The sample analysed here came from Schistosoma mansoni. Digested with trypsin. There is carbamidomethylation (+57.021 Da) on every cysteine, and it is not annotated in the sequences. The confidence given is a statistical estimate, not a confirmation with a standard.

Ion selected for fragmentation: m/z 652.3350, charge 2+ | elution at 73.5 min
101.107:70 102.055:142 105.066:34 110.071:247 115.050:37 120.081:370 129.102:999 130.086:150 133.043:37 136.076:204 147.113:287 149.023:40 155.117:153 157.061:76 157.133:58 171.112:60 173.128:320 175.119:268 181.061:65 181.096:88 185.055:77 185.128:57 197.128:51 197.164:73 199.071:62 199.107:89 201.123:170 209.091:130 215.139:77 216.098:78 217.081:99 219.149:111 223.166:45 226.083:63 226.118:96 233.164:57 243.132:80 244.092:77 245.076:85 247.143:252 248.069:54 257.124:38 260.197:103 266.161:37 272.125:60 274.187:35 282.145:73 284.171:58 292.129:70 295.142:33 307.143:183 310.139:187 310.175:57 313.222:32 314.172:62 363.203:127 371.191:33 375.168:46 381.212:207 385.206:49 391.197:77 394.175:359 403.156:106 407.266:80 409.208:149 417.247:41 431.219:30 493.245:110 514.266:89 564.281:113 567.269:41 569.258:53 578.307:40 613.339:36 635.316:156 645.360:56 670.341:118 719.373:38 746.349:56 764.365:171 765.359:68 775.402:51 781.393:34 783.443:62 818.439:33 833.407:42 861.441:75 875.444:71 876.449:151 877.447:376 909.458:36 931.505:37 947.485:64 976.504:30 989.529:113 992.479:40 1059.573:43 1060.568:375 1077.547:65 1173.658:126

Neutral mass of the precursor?
The m/z less the proton mass (1.00728), all multiplied by 2, is 1302.655 Da.

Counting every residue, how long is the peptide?
Its length is 12 residues.

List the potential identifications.
EPTVLEAAVSCK
Reliability: 0.99

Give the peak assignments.
147.11: y1
307.14: y2
394.18: y3
493.25: y4
564.28: y5
635.32: y6
764.37: y7
877.45: y8
976.50: y9
1077.55: y10
129.10: y1-H2O
130.09: y1-NH3
746.35: y7-H2O
209.09: b2-H2O
310.14: b3-H2O
409.21: b4-H2O
102.06: a1
199.11: a2
272.13: int EAA
314.17: int LEA
371.19: int EAAV
385.21: int LEAA
101.11: imm(K)
133.04: imm(C(cam))
Looks chimeric with: KLAITEVELER, 2+, precursor 650.88. Ions: y1 175.12, b3 313.22, y3 417.25, y5 645.36, y7 875.44, y9 1059.57